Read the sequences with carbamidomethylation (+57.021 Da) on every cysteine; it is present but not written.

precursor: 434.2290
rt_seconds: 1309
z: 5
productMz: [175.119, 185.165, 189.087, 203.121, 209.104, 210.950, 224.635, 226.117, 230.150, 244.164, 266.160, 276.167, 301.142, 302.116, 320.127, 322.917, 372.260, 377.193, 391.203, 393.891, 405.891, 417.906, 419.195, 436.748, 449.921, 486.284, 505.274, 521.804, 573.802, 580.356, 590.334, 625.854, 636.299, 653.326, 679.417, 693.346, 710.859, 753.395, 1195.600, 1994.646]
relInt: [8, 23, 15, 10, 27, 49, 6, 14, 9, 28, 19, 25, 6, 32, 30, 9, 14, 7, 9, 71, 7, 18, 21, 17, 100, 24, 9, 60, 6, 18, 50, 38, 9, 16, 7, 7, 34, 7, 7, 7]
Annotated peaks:
b2+ 189.087
y2+ 244.164
b3-H2O+ 302.116
b3+ 320.127
y3+ 372.260
a4+ 391.203
b4+ 419.195
y9++ 505.274
y5+ 580.356
y12-H2O++ 653.326
y6+ 679.417
y13++ 710.859
y11+ 1195.600
Rank 1: TSMVVTKPQGEDSQVAHKPK
How sure: secure, 99%
Modified residues: none | Precursor error: -0.8 ppm | Explained intensity: 28% | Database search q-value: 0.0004 | Protein: Inter-alpha-trypsin inhibitor heavy chain H3 isoform X1 (LOC106565161, A0A1S3L906) | Protein positions: 573-592 | Organism: Salmo salar | Neutral mass: 2166.109 Da | Residues the ladder does not order: T1-S2, V5-K7, P8-Q9, G10-E11, D12-Q14, A16-H17, P19-K20

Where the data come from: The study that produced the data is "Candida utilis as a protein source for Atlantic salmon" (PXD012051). The material is from Salmo salar. Sample details: material: blood plasma. The protein sample was treated with trypsin for digestion. Source instrument: Q Exactive.